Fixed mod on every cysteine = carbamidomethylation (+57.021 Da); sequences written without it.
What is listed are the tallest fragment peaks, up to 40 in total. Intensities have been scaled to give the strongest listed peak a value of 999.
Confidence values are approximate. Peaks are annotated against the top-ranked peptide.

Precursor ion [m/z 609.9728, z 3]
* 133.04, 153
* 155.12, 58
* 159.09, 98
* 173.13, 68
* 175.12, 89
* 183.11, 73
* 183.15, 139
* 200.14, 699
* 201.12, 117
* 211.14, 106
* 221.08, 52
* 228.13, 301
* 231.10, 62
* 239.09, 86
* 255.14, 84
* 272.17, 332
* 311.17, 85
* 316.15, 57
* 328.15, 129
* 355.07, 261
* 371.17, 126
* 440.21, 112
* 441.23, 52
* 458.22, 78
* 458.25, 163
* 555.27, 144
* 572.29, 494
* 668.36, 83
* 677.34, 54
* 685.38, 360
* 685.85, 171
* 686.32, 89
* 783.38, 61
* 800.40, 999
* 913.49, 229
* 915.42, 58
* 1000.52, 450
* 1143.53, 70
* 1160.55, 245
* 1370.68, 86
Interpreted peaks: 800.40 = y6, 200.14 = a2, 572.29 = y4, 1000.52 = y8, 685.38 = y5, 272.17 = y2, 228.13 = b2, 1160.55 = y9, 913.49 = y7, 685.85 = y11²⁺, 458.25 = y3, 133.04 = imm(C(cam)), 555.27 = b5, 183.15 = int. PL-CO, 328.15 = int. TEP, 371.17 = int. PLC, 201.12 = int. SL, 440.21 = b4-H2O, 211.14 = int. PL, 159.09 = imm(W), 175.12 = y1, 311.17 = b3-H2O, 255.14 = y2-NH3, 668.36 = b6, 458.22 = b4, 183.11 = int. SL-H2O, 1143.53 = b10, 173.13 = int. SL-CO, 231.10 = int. TE, 783.38 = y6-NH3, 915.42 = b8, 316.15 = int. SLD, 677.34 = y11-NH3²⁺, 441.23 = int. ITEP
Ranking:
1. NITEPLCSLDINWPR - secure
Explained intensity: 91%; Bond coverage: 12 of 14; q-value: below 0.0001; From protein: Lethal(2) giant larvae protein homolog 1 (LLGL1, Q15334); Location: 941-955; Species: Homo sapiens; Neutral mass: 1826.897 Da

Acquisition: Origin (species): Homo sapiens. The study asks how the lysosomal protein TMEM55B coordinates cellular responses to oxidative stress. GFP-tagged TMEM55B (wild type or the PPXY-motif mutant P66A) was immunoprecipitated from U2OS cells treated with or without sodium arsenite, and the interactors and ubiquitination sites of TMEM55B were identified by mass spectrometry. Cleaved with trypsin. Acquisition details: instrument Orbitrap Fusion Lumos, fragmentation HCD.